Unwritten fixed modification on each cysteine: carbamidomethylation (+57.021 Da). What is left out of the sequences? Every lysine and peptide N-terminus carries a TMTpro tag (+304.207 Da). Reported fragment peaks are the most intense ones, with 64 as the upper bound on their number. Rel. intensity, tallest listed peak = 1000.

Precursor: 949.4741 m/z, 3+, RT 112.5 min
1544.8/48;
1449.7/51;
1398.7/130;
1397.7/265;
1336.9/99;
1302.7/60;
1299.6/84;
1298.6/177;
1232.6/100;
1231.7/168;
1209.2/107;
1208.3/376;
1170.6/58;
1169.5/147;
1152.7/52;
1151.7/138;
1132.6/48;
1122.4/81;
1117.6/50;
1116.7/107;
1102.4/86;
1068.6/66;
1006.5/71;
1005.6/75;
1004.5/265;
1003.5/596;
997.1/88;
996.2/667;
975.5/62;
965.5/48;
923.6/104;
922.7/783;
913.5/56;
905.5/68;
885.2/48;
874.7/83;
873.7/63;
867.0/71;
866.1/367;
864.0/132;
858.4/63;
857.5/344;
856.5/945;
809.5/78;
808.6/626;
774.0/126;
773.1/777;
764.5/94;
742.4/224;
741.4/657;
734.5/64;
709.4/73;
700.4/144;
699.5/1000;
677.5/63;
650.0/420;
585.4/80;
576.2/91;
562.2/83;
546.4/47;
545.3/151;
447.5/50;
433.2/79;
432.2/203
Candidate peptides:
1. VAGDEETYEVFADLFDPVIQER	99%
Modifications: only the fixed ones
Calculated monoisotopic mass: 2845.3983 Da
Mass error: +0.8 ppm
Matched intensity: 84%
Bond coverage: 15 of 21
Protein: Creatine kinase U-type, mitochondrial (CKMT1A, P12532)
Organism: Homo sapiens
Precursor neutral mass: 2845.400 Da
Residues whose order the peaks leave open: V1-E6, Q20-E21
Peak annotations: y3 = 432.2, y4 = 545.3, y6 = 741.4, y7 = 856.5, y8 = 1003.5, y9 = 1116.7, y10 = 1231.7, y11 = 1302.7, y12 = 1449.7, b6 = 905.5, b7 = 1006.5, b8 = 1169.5, b8++ = 585.4, b9 = 1298.6, b9++ = 650.0, b10 = 1397.7, b10++ = 699.5, b11 = 1544.8, b11++ = 773.1, b12++ = 808.6, b13++ = 866.1, b14++ = 922.7, b15++ = 996.2, b17++ = 1102.4, b18++ = 1151.7, b19++ = 1208.3, b21++ = 1336.9, b14-H2O++ = 913.5, a2 = 447.5, y3 iso1 = 433.2, y4 iso1 = 546.4, y6 iso1 = 742.4, y7 iso1 = 857.5, y8 iso1 = 1004.5, y9 iso1 = 1117.6, b8 iso1 = 1170.6, y10 iso1 = 1232.6, b9 iso1 = 1299.6, b10 iso1 = 1398.7

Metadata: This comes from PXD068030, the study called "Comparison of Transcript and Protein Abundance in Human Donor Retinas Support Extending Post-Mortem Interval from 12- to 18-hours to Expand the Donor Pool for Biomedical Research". This one is from Homo sapiens. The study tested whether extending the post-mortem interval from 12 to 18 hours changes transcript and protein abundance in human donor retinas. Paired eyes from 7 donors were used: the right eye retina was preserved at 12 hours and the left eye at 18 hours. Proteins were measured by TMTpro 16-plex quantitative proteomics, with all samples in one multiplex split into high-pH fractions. Conditions of this sample: material: retina (macular punch inferior to fovea); mixed in multiplex: post-mortem interval 12 h and 18 h, 7 donors; fraction: high pH fraction 22% acetonitrile. The proteins had been digested by trypsin. Run on Orbitrap Eclipse, fragmented with CID. Fragment tolerance: 0.5 m/z.